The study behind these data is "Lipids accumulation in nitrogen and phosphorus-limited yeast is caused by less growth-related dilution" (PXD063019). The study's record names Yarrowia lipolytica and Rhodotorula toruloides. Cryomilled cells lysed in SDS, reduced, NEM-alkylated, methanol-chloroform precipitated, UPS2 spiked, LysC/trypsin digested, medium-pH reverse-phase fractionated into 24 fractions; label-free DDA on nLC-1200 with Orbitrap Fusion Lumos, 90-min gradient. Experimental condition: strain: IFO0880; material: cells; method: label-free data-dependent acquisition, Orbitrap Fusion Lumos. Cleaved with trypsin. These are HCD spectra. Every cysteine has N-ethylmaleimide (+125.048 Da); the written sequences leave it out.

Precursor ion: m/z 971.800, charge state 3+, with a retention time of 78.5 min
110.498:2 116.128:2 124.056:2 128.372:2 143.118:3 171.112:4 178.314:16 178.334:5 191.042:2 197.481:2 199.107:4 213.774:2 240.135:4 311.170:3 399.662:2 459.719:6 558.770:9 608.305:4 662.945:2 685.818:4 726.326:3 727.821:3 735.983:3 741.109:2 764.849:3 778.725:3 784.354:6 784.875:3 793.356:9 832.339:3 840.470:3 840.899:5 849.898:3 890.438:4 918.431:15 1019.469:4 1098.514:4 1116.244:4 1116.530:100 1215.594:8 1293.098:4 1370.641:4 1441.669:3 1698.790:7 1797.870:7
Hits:
1. GLSAPFSEAHSLEDSGLVPTPTTEEWR (prob. 0.90)
Modified residues: none; Molecular formula: C128H193N33O45; Calculated mass: 2912.3828 Da; Bonds covered: 9 of 26; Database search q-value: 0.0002; Observed mass: 2912.378 Da; Peptide ends: one end was not made by the enzyme; Order not fixed by the main ion series: G1-L2, S3-A4, P5-D14, P21-R27
Ions assigned: a2 = 143.118, b2 = 171.112, int PT = 199.107, b3-H2O = 240.135, b4-H2O = 311.170, y7++ = 459.719, y9++ = 558.770, y10++ = 608.305, b15++ = 764.849, b16-H2O++ = 784.354, b16++ = 793.356, b17-H2O++ = 840.899, b17++ = 849.898, b18-H2O++ = 890.438, y7 = 918.431, y8 = 1019.469, y9-H2O = 1098.514, y9 = 1116.530, y10 = 1215.594, y23++ = 1293.098, b14 = 1441.669, b17 = 1698.790, b18 = 1797.870